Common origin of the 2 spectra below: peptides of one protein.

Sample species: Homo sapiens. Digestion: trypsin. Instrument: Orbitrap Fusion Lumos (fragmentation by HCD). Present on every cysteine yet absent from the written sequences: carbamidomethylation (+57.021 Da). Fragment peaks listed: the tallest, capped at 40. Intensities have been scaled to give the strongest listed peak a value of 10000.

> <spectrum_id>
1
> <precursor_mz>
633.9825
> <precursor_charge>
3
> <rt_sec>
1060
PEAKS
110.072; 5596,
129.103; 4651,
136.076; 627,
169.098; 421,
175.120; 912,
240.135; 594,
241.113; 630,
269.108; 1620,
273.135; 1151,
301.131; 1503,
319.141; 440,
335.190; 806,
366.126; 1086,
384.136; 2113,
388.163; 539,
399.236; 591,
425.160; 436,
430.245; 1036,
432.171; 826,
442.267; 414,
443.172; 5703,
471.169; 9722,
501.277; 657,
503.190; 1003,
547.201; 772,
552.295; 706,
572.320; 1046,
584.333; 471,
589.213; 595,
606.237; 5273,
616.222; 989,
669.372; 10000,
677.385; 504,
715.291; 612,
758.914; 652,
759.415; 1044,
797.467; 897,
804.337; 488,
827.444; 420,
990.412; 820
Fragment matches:
ion	m/z
y1	175.120
y4	430.245
y5	501.277
y6	572.320
y7	669.372
y7^2	335.190
y8	797.467
y8^2	399.236
y12^2	584.333
y14^2	677.385
y15^2	758.914
y16^2	827.444
b3	384.136
b4	547.201
b7	804.337
b9	990.412
b3-18	366.126
b5-18	616.222
b6-18	715.291
int PA	169.098
int PAA	240.135
int MH-28	241.113
int MH	269.108
int HY-28	273.135
int HY	301.131
int HYS	388.163
int MHY	432.171
imm(H)	110.072
imm(Y)	136.076
y15^2+i	759.415
Plausible peptides:
1. DMHYSVAEGLKPAAPSAR, 0.99

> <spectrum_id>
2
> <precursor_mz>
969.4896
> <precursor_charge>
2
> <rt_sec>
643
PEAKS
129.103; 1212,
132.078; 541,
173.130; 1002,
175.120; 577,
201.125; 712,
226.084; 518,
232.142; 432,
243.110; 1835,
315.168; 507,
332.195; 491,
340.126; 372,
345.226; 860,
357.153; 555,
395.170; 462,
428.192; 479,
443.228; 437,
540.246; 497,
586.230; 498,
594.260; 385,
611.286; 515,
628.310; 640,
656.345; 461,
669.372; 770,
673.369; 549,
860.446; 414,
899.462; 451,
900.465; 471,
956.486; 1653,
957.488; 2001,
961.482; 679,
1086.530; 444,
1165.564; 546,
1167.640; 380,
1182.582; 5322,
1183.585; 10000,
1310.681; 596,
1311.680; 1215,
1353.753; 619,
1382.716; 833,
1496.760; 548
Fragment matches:
ion	m/z
y1	175.120
y2	232.142
y3	345.226
y6	673.369
y8	899.462
y9	956.486
y11	1182.582
y12	1310.681
b2	201.125
b3	315.168
b4	443.228
b6	628.310
y6-17	656.345
y11-17	1165.564
b5-17	540.246
b6-17	611.286
a2	173.130
int NQN	357.153
int NQNA	428.192
y8+i	900.465
y9+i	957.488
Plausible peptides:
1. SLNQNAKPEGPEQAELGR, 0.99

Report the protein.
B-cell lymphoma 6 protein (BCL6, P41182).

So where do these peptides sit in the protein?
DMHYSVAEGLKPAAPSAR (272-289), SLNQNAKPEGPEQAELGR (385-402).

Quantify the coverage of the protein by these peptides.
36 of 706 residues, which is 5%.